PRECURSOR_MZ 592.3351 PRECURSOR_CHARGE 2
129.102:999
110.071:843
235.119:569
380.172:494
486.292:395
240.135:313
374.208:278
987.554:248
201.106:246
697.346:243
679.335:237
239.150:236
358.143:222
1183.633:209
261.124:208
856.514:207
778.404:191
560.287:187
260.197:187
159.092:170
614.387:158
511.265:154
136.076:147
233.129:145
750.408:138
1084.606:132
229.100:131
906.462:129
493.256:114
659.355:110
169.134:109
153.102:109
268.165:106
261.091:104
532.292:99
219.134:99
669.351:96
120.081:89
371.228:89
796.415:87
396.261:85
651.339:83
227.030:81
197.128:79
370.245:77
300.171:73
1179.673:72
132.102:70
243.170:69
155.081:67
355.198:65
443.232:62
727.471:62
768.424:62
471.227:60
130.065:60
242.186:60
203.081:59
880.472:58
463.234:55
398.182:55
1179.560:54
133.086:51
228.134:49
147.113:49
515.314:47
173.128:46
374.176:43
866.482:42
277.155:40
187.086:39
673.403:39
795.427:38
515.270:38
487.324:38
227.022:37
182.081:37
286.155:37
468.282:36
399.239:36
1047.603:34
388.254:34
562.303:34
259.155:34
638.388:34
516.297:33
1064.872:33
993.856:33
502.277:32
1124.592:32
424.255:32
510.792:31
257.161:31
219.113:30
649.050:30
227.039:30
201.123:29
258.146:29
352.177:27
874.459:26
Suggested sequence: HPYLWVQKL
Estimated confidence: almost certain
Calculated mass: 1182.6550 Da | Bonds covered: 7 of 8 | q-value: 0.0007 | Protein: THO complex subunit 5 (THOC5, Q13769) | Species: Homo sapiens
Ion assignments: imm H 110.07, b2 235.12, b3-H2O 380.17, int. PYL 374.21, b5 697.35, b5-H2O 679.34, b6-H2O 778.40, int. PYLW 560.29, y2 260.20, imm W 159.09, b4 511.27, imm Y 136.08, b7-H2O 906.46, b4-H2O 493.26, int. PYLWV 659.36, a5 669.35, y3-NH3 371.23, b6 796.42, y3-H2O 370.25, y1 132.10, y2-NH3 243.17, a6 768.42, y2-H2O 242.19, int. YLW 463.23, b3 398.18, y5 673.40, y4 487.32, int. LWV 399.24, y3 388.25, int. YLWV 562.30
Probable second peptide in the scan: VPMEIKPGISL (2+, m/z 592.34): b2 197.13, y2 219.13, y5 486.29, y6 614.39, y7 727.47, y8 856.51, y9 987.55, y10 1084.61

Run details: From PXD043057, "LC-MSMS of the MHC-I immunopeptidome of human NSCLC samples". Sample organism: Homo sapiens. Recorded for this sample: material: lung tumor tissue; clinical group: non-small cell lung carcinoma; extract: MHC class I immunoprecipitation (W6/32), eluted peptides. The analysis was done without digesting the sample with a protease. Instrument | orbitrap.